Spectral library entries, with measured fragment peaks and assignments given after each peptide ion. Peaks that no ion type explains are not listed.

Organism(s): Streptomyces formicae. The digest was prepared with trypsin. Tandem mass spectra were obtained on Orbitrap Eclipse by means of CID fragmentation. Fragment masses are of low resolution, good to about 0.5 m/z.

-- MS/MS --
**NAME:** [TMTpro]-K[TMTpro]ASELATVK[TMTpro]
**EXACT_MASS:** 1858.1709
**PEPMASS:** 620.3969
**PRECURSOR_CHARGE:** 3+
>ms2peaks
mass:369.25 h:0.16 ion:b1 2+
mass:451.31 h:0.55 ion:y1
mass:512.87 h:0.48 ion:b4 2+
mass:550.35 h:0.24 ion:y2
mass:569.44 h:0.72 ion:b5 2+
mass:604.96 h:1.00 ion:b6 2+
mass:614.47 h:0.42 ion:parent-H2O 3+
mass:646.44 h:0.21 ion:b7-H2O 2+
mass:651.50 h:0.42 ion:y3
mass:652.42 h:0.12 ion:y3 iso1
mass:655.38 h:0.41 ion:b7 2+
mass:695.98 h:0.38 ion:b8-H2O 2+
mass:704.96 h:0.22 ion:b8 2+
mass:722.51 h:0.30 ion:y4
mass:835.60 h:0.22 ion:y5
Confidence in the match: very strong

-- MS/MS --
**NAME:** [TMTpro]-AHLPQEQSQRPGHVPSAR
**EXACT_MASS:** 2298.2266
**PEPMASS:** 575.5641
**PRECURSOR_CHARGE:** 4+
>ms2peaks
mass:376.21 h:0.04 ion:b1
mass:430.25 h:0.03 ion:y4
mass:513.28 h:0.16 ion:b2
mass:514.40 h:0.03 ion:b2 iso1
mass:553.05 h:0.13 ion:y10 2+
mass:558.88 h:1.00 ion:y15 3+
mass:596.77 h:0.12 ion:y11 2+ or y16 3+
mass:626.43 h:0.22 ion:b3
mass:627.42 h:0.07 ion:b3 iso1
mass:660.38 h:0.04 ion:y12 2+
mass:724.86 h:0.06 ion:y13 2+
mass:837.92 h:0.15 ion:y15 2+
Confidence in the match: very strong

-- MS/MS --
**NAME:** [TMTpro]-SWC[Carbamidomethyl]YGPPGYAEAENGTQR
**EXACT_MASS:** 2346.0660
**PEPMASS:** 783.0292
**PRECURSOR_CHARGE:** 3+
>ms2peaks
mass:461.18 h:0.14 ion:y4
mass:575.32 h:0.23 ion:y5
mass:686.80 h:0.61 ion:b9 2+
mass:695.31 h:0.76 ion:y13 2+
mass:704.36 h:0.23 ion:y6
mass:722.31 h:0.23 ion:b10 2+
mass:723.92 h:0.28 ion:y14 2+
mass:738.40 h:0.13 ion:b3
mass:775.38 h:0.17 ion:y7
mass:822.37 h:0.14 ion:b12 2+
mass:887.06 h:0.13 ion:b13 2+
mass:901.39 h:0.31 ion:b4
mass:904.45 h:0.24 ion:y8
mass:943.91 h:0.10 ion:b14 2+
mass:958.50 h:1.00 ion:b5
mass:959.43 h:0.23 ion:b5 iso1
mass:975.52 h:0.63 ion:y9
mass:976.59 h:0.12 ion:y9 iso1
mass:1292.61 h:0.11 ion:y12
mass:1372.60 h:0.10 ion:b9 or y13-NH3
Confidence in the match: very strong

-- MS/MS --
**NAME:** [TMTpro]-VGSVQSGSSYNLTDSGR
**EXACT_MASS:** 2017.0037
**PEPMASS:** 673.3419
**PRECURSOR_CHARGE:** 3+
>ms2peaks
mass:232.10 h:0.37 ion:y2
mass:434.24 h:0.60 ion:y4
mass:503.72 h:0.33 ion:b8 2+
mass:535.24 h:0.85 ion:y5
mass:536.19 h:0.33 ion:y5 iso1
mass:619.81 h:0.48 ion:b10-H2O 2+
mass:647.46 h:0.76 ion:b4
mass:742.89 h:1.00 ion:b12 2+
mass:775.49 h:0.63 ion:b5
mass:793.41 h:0.61 ion:b13 2+
mass:925.36 h:0.37 ion:y8
mass:1012.44 h:0.23 ion:y9
Confidence in the match: very strong